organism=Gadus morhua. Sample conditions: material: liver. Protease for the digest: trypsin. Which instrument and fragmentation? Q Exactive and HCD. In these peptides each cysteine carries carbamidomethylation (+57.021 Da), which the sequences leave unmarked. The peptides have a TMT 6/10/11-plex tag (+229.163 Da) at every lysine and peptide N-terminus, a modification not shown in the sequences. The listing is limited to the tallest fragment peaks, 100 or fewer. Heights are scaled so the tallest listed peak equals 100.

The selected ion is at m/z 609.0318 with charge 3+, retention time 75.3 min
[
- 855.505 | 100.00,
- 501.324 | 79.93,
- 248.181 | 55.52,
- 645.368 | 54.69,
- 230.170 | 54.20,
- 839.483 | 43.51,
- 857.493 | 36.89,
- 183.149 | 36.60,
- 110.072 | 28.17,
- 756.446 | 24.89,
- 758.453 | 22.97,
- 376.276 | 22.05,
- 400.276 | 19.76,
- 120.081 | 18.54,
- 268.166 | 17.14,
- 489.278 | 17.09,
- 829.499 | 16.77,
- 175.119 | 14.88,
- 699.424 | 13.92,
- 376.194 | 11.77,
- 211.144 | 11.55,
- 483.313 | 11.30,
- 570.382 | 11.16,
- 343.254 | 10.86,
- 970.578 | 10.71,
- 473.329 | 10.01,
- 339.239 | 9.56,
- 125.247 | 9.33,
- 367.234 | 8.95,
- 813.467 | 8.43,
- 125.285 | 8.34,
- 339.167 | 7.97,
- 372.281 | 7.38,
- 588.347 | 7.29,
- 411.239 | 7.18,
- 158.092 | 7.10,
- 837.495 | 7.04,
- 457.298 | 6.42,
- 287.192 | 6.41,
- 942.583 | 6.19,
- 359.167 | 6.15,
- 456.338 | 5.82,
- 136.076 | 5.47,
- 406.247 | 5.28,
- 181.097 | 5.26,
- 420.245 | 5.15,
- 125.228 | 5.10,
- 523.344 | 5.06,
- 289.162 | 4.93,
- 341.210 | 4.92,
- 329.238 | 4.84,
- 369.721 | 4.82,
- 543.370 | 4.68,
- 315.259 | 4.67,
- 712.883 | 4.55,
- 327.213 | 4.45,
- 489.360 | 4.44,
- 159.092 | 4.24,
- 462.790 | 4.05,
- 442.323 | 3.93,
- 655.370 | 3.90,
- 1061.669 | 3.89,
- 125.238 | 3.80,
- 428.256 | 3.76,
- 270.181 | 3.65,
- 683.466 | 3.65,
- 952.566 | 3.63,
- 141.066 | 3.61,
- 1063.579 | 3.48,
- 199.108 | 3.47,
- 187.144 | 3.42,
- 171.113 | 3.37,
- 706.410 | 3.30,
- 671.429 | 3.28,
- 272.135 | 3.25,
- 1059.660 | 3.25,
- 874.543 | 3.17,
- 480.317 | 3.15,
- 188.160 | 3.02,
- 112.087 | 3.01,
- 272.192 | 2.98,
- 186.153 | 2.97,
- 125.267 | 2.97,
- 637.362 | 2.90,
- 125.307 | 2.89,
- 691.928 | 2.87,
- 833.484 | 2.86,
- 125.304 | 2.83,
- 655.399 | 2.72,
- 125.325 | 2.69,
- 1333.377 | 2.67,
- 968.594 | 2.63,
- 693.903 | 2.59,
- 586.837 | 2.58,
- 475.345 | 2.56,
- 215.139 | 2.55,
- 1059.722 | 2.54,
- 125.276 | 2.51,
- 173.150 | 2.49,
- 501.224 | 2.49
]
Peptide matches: {"GLTPTGTLPIGVLSGGR": 0.99}
Modified residues: only the fixed ones | Mass error: +3.5 ppm | Matched intensity: 66% | Precursor neutral mass: 1824.074 Da | Order taken from the database: P4-T5
Explained peaks: {"112.087": "immonium R-NH3", "158.092": "y1-NH3", "171.113": "int. IG", "175.119": "y1", "181.097": "int. TP-H2O", "183.149": "int. LP-CO", "187.144": "int. LT-CO", "199.108": "int. TP", "211.144": "int. LP", "215.139": "int. LT", "230.170": "intact tag", "268.166": "int. PIG", "270.181": "int. IGV", "272.135": "y3-NH3", "287.192": "b1", "289.162": "y3", "359.167": "y4-NH3", "367.234": "int. PIGV", "372.281": "a2", "376.194": "y4", "400.276": "b2", "428.256": "y9++", "473.329": "a3", "480.317": "int. PIGVL", "483.313": "b3-H2O", "489.278": "y5", "501.324": "b3", "588.347": "y6", "645.368": "y7", "671.429": "a5", "699.424": "b5", "756.446": "b6", "758.453": "y8", "829.499": "a7", "837.495": "y9-H2O", "839.483": "b7-H2O", "855.505": "y9", "857.493": "b7", "942.583": "a8", "952.566": "b8-H2O", "968.594": "y10", "970.578": "b8"}